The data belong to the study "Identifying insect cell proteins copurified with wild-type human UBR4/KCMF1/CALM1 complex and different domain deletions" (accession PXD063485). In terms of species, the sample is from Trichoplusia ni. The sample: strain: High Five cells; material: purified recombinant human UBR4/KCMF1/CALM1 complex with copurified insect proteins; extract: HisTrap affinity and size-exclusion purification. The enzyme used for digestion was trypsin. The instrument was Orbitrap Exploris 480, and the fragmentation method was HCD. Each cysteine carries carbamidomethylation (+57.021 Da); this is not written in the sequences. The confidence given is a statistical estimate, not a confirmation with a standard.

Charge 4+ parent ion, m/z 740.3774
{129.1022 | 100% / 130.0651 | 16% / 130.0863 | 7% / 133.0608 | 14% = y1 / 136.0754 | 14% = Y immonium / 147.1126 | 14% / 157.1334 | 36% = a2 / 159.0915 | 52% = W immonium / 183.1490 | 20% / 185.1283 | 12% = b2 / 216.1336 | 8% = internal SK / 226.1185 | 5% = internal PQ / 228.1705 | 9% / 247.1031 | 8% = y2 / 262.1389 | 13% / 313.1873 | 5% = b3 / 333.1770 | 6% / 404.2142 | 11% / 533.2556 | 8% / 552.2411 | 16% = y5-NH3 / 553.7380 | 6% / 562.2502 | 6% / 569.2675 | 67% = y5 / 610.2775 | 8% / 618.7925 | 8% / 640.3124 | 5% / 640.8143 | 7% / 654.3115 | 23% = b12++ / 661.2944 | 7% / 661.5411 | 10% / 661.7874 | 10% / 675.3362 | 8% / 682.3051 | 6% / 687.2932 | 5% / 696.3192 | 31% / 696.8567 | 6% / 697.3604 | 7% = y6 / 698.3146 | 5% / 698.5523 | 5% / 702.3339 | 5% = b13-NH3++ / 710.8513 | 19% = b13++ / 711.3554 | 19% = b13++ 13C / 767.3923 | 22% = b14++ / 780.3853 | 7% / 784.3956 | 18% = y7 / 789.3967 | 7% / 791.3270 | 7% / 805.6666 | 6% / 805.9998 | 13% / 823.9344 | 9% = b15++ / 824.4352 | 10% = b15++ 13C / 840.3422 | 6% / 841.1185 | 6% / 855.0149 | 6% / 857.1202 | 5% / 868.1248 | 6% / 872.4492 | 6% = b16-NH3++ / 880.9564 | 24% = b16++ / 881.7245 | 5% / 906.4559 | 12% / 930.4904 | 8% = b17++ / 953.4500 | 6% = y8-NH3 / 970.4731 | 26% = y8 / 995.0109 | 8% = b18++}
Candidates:
1. AIQTLNGHGYDHLILNVEWSKPPQNN (prob. 99%)
Error: +0.7 ppm; Matched intensity: 51%; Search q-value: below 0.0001; From protein: Eukaryotic translation initiation factor 3 subunit G (LOC113494963, A0A7E5VLY5); Location: 255-280